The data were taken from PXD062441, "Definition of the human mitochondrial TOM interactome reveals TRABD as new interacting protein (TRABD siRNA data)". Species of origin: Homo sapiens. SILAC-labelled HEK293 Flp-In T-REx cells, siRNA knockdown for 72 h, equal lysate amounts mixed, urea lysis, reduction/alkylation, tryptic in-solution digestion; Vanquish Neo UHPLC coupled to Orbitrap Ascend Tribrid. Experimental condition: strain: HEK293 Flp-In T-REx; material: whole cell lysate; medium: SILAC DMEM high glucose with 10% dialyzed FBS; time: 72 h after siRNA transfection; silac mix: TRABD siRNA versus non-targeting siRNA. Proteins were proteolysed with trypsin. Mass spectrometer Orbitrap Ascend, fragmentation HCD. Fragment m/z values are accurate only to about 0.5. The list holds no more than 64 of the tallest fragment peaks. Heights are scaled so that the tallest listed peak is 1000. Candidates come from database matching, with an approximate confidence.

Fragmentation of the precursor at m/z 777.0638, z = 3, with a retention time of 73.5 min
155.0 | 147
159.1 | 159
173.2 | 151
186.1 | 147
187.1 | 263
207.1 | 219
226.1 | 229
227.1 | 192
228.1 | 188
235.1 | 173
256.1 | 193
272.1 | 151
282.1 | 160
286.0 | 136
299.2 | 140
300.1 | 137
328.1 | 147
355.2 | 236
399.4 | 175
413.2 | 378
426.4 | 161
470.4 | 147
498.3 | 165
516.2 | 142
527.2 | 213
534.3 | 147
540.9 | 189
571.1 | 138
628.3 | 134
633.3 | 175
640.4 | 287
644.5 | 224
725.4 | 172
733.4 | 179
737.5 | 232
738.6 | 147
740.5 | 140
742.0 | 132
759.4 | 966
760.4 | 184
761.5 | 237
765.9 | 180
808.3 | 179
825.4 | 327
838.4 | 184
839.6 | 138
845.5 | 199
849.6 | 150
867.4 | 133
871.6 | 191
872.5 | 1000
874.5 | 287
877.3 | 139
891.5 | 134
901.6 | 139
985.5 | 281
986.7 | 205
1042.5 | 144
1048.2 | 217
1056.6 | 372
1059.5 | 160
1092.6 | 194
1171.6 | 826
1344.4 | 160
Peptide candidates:
- YAPTEAQLNAVDALIDSMSLAK[Label:13C(6)15N(2)] (high, 99%)
Elemental formula: C95[13C]6H165N23[15N]2O35S
Bond coverage: 13 of 21
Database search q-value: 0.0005
Precursor neutral mass: 2328.170 Da
Marked peaks: 226.1 y2, 426.4 y4, 644.5 y6, 759.4 y7, 872.5 y8, 985.5 y9, 1056.6 y10, 1171.6 y11, 1048.2 y20^2, 235.1 b2, 633.3 b6, 761.5 b7, 874.5 b8, 1059.5 b10, 628.3 b12-H2O^2, 207.1 a2, 534.3 a5, 733.4 a7, 760.4 y7 isotope, 986.7 y9 isotope